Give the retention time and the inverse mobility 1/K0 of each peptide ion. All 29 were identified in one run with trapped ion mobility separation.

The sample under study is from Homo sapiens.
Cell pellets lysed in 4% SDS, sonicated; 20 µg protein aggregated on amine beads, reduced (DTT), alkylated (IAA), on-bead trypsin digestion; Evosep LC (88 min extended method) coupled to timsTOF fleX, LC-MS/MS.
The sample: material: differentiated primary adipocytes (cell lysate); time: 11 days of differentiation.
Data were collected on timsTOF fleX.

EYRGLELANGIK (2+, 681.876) RT 20.5 min; 1/K0 = 0.967
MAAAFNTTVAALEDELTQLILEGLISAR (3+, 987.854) RT 82.1 min; 1/K0 = 1.131
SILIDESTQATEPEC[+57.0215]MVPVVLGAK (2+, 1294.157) RT 61.7 min; 1/K0 = 1.312
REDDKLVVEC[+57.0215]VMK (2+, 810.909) RT 20.5 min; 1/K0 = 1.011
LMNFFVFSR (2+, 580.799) RT 68.2 min; 1/K0 = 0.883
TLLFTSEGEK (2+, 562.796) RT 26.7 min; 1/K0 = 0.852
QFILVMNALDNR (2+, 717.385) RT 58.5 min; 1/K0 = 0.985
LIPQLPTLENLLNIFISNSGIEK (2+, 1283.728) RT 81.5 min; 1/K0 = 1.373
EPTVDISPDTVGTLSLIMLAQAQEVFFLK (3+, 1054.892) RT 81.6 min; 1/K0 = 1.222
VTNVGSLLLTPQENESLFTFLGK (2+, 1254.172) RT 79.6 min; 1/K0 = 1.324
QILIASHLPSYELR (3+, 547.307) RT 41.0 min; 1/K0 = 0.820
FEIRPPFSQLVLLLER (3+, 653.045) RT 79.7 min; 1/K0 = 0.848
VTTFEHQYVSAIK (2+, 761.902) RT 22.7 min; 1/K0 = 1.047
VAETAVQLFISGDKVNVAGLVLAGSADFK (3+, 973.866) RT 79.4 min; 1/K0 = 1.230
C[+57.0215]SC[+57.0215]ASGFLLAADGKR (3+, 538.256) RT 26.9 min; 1/K0 = 0.851
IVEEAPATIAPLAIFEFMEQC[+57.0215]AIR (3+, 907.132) RT 80.8 min; 1/K0 = 1.080
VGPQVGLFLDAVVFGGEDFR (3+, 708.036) RT 80.4 min; 1/K0 = 0.942
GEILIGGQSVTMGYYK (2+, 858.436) RT 44.9 min; 1/K0 = 1.041
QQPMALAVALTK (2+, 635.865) RT 44.6 min; 1/K0 = 0.909
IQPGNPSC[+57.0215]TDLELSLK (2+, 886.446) RT 36.4 min; 1/K0 = 1.088
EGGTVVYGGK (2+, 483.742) RT 5.6 min; 1/K0 = 0.809
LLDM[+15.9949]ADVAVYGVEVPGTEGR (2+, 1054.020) RT 48.8 min; 1/K0 = 1.160
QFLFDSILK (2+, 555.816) RT 63.8 min; 1/K0 = 0.878
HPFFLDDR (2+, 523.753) RT 26.0 min; 1/K0 = 0.843
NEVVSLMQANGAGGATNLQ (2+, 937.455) RT 44.3 min; 1/K0 = 1.081
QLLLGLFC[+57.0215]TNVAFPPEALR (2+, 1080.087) RT 80.1 min; 1/K0 = 1.208
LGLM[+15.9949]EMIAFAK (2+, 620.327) RT 59.1 min; 1/K0 = 0.910
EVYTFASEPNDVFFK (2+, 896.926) RT 54.8 min; 1/K0 = 1.066
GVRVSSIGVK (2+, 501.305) RT 6.4 min; 1/K0 = 0.828